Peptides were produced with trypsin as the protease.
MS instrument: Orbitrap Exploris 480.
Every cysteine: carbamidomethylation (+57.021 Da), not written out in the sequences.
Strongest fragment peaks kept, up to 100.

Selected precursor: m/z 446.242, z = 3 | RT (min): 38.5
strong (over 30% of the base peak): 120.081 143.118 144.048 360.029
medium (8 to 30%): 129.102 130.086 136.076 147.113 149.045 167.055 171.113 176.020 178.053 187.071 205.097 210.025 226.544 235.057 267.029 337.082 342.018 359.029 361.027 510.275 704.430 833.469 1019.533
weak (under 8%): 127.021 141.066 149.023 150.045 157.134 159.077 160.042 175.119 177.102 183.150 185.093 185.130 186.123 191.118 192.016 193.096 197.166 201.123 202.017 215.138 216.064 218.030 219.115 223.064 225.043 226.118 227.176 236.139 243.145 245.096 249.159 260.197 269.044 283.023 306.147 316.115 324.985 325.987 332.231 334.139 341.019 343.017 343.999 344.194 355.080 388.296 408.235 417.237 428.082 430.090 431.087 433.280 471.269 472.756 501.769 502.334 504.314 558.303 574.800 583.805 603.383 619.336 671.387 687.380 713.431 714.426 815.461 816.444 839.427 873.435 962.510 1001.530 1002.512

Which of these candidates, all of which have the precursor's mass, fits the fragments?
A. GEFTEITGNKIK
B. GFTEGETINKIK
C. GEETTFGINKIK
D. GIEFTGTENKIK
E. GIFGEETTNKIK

Candidate E: GIFGEETTNKIK.

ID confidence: firm, 99%
Peaks accounted for: imm. F = 120.08, y1-H2O+ = 129.10, y1-NH3+ = 130.09, a2+ = 143.12, y1+ = 147.11, b2+ = 171.11, y2+ = 260.20, internal GEE = 316.12, internal FGE = 334.14, internal TNK = 344.19, y3+ = 388.30, y7-H2O++ = 408.24, y7++ = 417.24, y8-H2O++ = 472.76, y4+ = 502.33, y9++ = 510.28, y10-H2O++ = 574.80, y10++ = 583.81, y5+ = 603.38, y6+ = 704.43, y7-H2O+ = 815.46, y7-NH3+ = 816.44, y7+ = 833.47, y8+ = 962.51, y9-H2O+ = 1001.53, y9-NH3+ = 1002.51, y9+ = 1019.53